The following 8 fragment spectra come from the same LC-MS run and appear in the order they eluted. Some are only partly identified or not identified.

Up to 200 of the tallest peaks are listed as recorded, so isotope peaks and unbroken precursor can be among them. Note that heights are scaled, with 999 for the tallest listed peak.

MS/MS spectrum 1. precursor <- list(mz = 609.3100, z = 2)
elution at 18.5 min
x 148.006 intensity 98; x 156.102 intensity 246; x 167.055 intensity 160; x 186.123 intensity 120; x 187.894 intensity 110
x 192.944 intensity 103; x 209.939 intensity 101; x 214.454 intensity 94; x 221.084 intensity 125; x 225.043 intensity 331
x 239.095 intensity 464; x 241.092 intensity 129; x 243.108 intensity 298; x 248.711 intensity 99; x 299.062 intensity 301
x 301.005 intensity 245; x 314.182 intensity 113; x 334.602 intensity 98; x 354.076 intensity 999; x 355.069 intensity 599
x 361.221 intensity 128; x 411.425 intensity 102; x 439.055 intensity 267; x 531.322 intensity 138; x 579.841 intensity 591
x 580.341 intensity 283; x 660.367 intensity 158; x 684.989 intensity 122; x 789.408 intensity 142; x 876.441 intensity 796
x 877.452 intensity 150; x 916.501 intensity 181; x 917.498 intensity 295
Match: AGNVSEEAVK[Carboxymethyl]R
P(correct): 75%
Annotated peaks: b3 243.108, y2 361.221, y4 531.322, y5 660.367, y6 789.408, y7 876.441, y7 iso1 877.452

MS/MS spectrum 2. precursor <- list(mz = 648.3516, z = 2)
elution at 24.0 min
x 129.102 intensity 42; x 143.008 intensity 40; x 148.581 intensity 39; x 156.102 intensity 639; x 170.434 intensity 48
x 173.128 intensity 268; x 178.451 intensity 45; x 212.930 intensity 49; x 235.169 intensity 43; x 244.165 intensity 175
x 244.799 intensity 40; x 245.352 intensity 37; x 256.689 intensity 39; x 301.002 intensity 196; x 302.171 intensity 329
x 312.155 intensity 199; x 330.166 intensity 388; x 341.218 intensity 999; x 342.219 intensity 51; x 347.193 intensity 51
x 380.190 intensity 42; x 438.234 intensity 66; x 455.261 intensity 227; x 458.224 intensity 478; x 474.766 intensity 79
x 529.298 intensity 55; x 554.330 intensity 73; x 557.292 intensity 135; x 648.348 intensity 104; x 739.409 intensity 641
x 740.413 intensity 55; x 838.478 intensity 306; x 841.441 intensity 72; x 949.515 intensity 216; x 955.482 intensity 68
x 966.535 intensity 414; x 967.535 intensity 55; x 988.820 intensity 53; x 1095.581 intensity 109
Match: K[Lactyl]EQVGQVNPPK
P(correct): 90%
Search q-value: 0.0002
Annotated peaks: y1-H2O 129.102, a1 173.128, y2 244.165, a2 302.171, b2-H2O 312.155, b2 330.166, y3 341.218, y3 iso1 342.219, y4-NH3 438.234, y4 455.261, b3 458.224, a4 529.298, y5 554.330, b4 557.292, precursor++ 648.348, y7 739.409, y7 iso1 740.413, y8 838.478, b7 841.441, y9-NH3 949.515, b8 955.482, y9 966.535, y9 iso1 967.535, y10 1095.581

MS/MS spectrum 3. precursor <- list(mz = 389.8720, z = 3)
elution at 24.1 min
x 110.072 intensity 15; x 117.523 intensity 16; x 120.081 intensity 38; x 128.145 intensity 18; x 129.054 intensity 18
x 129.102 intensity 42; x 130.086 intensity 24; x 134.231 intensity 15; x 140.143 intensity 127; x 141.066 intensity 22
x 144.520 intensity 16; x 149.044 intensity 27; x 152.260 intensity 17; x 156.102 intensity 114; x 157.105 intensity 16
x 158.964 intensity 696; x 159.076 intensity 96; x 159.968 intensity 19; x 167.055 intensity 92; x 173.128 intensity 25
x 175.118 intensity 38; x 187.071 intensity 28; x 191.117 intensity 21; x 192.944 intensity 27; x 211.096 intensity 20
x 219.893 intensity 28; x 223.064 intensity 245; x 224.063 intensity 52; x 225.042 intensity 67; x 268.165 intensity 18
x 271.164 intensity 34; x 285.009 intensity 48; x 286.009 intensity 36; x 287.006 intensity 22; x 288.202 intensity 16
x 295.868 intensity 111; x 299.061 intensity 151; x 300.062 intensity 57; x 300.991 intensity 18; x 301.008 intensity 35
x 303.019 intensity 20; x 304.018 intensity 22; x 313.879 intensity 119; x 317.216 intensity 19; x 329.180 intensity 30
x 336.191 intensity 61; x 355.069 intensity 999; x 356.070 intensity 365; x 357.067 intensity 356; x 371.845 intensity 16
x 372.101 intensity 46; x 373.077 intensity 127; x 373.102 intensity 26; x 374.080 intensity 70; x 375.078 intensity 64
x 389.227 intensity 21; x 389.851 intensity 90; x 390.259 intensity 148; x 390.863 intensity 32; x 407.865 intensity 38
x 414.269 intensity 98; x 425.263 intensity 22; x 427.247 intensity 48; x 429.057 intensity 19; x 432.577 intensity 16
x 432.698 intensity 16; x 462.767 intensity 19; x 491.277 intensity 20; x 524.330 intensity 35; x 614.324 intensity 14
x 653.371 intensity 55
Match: DAGAK[Lactyl]EVHIR
P(correct): 40%
Annotated peaks: immonium H 110.072, a2 159.076, y1 175.118, b2 187.071, y2 288.202, y3 425.263, y6++ 427.247, y7++ 462.767, y8++ 491.277, y4 524.330, y5 653.371

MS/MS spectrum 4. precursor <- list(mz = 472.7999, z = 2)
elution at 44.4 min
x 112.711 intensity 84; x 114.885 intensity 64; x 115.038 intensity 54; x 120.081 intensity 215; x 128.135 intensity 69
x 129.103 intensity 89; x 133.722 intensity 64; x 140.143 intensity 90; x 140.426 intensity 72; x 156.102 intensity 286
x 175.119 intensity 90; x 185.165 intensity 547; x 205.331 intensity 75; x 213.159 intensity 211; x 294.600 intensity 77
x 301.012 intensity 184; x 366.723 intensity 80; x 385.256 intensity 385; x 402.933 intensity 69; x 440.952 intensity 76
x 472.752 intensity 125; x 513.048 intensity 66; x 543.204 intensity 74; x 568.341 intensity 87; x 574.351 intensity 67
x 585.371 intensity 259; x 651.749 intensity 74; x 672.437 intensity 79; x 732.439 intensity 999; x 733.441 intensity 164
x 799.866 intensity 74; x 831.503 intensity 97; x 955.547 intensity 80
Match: LVFK[Lactyl]PIR
P(correct): 90%
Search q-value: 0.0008
Annotated peaks: immonium F 120.081, y1 175.119, a2 185.165, b2 213.159, y5++ 366.723, y3 385.256, y4-NH3 568.341, y4 585.371, y5 732.439, y5 iso1 733.441, y6 831.503

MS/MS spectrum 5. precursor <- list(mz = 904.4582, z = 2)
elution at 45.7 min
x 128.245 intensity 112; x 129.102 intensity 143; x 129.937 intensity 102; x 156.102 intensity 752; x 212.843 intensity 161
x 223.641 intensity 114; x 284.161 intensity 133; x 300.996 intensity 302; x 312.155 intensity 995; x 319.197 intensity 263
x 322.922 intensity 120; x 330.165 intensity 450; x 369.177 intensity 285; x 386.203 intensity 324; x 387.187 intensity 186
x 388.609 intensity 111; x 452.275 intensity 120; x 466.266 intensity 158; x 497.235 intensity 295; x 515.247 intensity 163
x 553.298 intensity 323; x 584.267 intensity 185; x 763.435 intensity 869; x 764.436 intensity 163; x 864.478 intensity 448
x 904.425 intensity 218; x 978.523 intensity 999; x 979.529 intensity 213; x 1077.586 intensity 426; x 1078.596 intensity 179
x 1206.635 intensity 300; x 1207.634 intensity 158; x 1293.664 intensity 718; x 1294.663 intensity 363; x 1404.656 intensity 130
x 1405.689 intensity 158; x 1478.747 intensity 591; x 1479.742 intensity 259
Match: EK[Lactyl]GQSEVNTPLSFTAK
P(correct): 90%
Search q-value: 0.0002
Annotated peaks: y1-H2O 129.102, b2-H2O 312.155, y3 319.197, b2 330.165, b3-H2O 369.177, internal-K[Lactyl]GQ 386.203, b3 387.187, y4 466.266, b4-H2O 497.235, b4 515.247, y5 553.298, b5-H2O 584.267, y7 763.435, y7 iso1 764.436, y8 864.478, y9 978.523, y9 iso1 979.529, y10 1077.586, y10 iso1 1078.596, y11 1206.635, y11 iso1 1207.634, y12 1293.664, y12 iso1 1294.663, y14 1478.747, y14 iso1 1479.742

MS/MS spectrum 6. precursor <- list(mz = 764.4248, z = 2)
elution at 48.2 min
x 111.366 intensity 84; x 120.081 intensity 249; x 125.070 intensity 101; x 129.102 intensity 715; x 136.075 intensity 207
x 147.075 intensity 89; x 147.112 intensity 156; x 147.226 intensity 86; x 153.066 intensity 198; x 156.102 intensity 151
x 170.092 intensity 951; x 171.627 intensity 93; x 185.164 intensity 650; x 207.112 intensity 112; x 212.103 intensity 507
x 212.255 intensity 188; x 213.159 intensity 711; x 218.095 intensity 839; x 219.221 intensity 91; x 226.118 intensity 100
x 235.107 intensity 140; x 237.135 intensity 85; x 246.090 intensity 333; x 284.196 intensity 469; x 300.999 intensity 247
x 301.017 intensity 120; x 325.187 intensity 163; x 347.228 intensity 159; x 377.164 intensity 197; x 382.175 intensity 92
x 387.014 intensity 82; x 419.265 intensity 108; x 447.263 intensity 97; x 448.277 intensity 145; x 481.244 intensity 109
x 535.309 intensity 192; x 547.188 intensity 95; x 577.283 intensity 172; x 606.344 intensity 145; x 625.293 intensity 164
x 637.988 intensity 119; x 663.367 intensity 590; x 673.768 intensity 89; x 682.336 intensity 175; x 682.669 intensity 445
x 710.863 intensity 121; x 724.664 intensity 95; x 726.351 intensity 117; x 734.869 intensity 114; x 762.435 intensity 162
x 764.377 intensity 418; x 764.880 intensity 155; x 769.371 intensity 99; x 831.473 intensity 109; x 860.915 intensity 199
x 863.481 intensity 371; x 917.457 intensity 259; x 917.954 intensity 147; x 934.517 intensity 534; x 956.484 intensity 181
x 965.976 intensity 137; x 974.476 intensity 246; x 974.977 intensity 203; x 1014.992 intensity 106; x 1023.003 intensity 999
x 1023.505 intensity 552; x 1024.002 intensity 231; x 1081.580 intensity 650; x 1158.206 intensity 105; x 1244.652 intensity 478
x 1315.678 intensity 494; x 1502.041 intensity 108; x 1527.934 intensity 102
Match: VIAYFATVGASTK[Lactyl]K
P(correct): 90%
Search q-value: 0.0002
Annotated peaks: immonium F 120.081, y1-H2O 129.102, immonium Y 136.075, y1 147.112, a2 185.164, b2 213.159, b3 284.196, y2 347.228, internal-AYF 382.175, a4 419.265, b4 447.263, y3 448.277, y4 535.309, y5 606.344, y6 663.367, y7 762.435, y8 863.481, y9 934.517, y10 1081.580, y11 1244.652, y12 1315.678

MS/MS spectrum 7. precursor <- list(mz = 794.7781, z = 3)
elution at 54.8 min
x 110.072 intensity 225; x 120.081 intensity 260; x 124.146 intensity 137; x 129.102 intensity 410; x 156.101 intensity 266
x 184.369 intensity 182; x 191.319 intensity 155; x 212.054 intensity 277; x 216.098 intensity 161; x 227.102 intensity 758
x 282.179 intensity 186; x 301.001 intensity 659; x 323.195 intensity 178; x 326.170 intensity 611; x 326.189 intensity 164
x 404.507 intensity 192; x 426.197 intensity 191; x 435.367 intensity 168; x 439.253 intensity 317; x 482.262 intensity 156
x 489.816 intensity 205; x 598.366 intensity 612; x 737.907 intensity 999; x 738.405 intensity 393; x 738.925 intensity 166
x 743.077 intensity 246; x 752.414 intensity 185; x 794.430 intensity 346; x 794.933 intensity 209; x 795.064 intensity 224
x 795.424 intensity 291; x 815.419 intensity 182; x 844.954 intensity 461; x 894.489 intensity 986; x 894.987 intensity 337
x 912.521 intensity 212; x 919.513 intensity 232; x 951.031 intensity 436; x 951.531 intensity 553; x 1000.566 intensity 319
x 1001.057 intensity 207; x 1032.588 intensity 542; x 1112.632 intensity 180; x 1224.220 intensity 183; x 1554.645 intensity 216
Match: GVPEVIVVDPAGHK[hydroxyisobutyryl]NTVPVNVR
P(correct): 30%
Annotated peaks: immonium H 110.072, a2 129.102, internal-VPE 326.170, internal-PEVI 439.253, b5 482.262, y13++ 737.907, y13++ iso1 738.405, y15++ 844.954, y16++ 894.489, y16++ iso1 894.987, y17++ 951.031, y17++ iso1 951.531, y18++ 1000.566, y9 1112.632

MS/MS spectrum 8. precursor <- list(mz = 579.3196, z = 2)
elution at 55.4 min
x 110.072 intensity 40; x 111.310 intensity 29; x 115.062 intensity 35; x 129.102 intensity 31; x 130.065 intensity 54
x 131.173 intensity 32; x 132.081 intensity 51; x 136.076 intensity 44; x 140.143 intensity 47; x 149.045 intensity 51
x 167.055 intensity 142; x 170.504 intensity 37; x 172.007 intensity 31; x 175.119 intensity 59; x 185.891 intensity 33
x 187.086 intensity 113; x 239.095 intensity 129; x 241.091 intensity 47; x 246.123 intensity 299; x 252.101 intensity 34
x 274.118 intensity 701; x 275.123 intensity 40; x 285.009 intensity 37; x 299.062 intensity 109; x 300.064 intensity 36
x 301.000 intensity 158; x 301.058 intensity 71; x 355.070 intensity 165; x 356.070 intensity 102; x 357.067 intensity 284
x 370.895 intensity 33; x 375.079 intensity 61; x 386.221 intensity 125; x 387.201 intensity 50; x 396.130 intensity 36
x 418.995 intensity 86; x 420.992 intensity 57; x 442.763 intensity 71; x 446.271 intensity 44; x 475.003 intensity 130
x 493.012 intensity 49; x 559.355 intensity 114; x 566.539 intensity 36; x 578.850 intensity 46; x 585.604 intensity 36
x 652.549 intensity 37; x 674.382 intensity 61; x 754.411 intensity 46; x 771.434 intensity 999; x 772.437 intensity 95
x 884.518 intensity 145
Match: SWLPDLK[Lactyl]AR
P(correct): 90%
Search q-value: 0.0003
Annotated peaks: y1 175.119, a2 246.123, b2 274.118, b2 iso1 275.123, y6++ 386.221, b3 387.201, y7++ 442.763, y3 446.271, y4 559.355, y5 674.382, y6-NH3 754.411, y6 771.434, y6 iso1 772.437, y7 884.518

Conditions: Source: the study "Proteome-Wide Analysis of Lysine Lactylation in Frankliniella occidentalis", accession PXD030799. Sample origin: Frankliniella sp. BIOUG14947-G11. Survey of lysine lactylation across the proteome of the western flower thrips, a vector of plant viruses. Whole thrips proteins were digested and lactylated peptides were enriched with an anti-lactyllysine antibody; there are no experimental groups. Whole thrips ground in liquid nitrogen, urea lysis, TCA precipitation, trypsin digestion, anti-L-lactyllysine antibody immunoaffinity enrichment; nanoLC reversed-phase C18, 60 min gradient, Orbitrap data-dependent MS/MS (HCD). Experimental condition: material: whole insect; extract: anti-lactyllysine immunoaffinity enrichment. Digested with trypsin. Mass spectrometer: Q Exactive HF. Fragmentation method: HCD.